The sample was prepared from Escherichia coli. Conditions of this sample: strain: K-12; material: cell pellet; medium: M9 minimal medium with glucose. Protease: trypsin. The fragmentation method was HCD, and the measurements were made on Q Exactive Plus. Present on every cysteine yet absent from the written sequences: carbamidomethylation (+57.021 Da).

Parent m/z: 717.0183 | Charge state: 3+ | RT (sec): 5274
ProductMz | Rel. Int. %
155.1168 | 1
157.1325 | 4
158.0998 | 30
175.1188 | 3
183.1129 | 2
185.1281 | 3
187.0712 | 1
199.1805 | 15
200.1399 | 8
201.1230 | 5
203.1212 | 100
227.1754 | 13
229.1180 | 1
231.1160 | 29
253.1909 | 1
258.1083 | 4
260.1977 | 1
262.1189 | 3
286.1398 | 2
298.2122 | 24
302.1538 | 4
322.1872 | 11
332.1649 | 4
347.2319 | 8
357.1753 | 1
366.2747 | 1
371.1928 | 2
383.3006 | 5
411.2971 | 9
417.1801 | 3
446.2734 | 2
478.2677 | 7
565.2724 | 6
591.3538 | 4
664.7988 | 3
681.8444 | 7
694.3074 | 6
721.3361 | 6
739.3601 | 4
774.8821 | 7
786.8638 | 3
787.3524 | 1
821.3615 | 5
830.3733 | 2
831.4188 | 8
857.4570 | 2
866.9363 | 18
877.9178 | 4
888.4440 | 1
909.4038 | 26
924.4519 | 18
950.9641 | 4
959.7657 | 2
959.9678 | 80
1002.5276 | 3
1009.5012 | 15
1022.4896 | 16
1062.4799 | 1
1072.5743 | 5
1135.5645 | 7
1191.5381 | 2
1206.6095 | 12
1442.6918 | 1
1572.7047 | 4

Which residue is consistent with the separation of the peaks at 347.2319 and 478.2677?
For a gap of 131.0358, the match is methionine (M), with residue mass 131.0405.

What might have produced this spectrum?
MVADALADFSRDEHLMSLK (0.99)

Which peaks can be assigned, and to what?
y2 +LK at 260.20; y3 +S at 347.23; y4 +M at 478.27; y5 +L at 591.35; y7 +EH at 857.46; y11(2+) at 681.84; y12(2+) +D at 739.36; y13(2+) +A at 774.88; y14(2+) +L at 831.42; y15(2+) +A at 866.94; y16(2+) +D at 924.45; y17(2+) +A at 959.97; y18(2+) +V at 1009.50; b2 +MV at 231.12; b3 +A at 302.15; b4 +D at 417.18; y17-H2O(2+) at 950.96; a2 at 203.12; internal AL-CO at 157.13; internal SL-H2O at 183.11; internal AL at 185.13; internal AD at 187.07; internal SL at 201.12; internal ADA at 258.11; internal VAD at 286.14; internal LMS at 332.16; internal VADA at 357.18; internal ADAL at 371.19

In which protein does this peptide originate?
Enterobactin synthase component B (entB, P0ADI5), residues 173 to 191.

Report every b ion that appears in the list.
b2, b3 and b4.